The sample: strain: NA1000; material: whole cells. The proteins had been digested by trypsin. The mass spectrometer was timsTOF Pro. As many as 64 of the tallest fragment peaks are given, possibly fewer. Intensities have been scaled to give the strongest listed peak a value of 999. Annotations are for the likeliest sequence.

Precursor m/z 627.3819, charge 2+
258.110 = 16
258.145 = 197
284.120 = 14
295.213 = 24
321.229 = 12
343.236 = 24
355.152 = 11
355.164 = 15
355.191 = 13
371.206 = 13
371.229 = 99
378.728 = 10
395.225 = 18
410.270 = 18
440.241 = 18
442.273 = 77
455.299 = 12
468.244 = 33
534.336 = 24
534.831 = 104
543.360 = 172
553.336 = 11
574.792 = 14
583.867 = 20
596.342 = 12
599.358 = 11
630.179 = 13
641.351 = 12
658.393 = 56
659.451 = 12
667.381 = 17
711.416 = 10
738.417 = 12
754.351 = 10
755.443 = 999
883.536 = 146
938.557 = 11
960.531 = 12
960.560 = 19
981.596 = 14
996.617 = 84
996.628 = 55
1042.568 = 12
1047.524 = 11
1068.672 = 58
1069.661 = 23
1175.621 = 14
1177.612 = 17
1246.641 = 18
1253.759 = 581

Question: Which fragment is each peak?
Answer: y5+ at 543.360; y6+ at 658.393; y7+ at 755.443; y8+ at 883.536; y8++ at 442.273; y9+ at 996.617; y10++ at 534.336; y11++ at 583.867; b3+ at 258.145; b4+ at 371.229; b7+ at 711.416; y4-NH3+ at 455.299; y6-NH3+ at 641.351; y7-NH3+ at 738.417; a4+ at 343.236; p+ at 1253.759; int. DAA at 258.110; int. PDAA at 355.164; int. PDAAL at 468.244

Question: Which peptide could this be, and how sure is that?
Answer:
  SVALKPDAALLR (99%)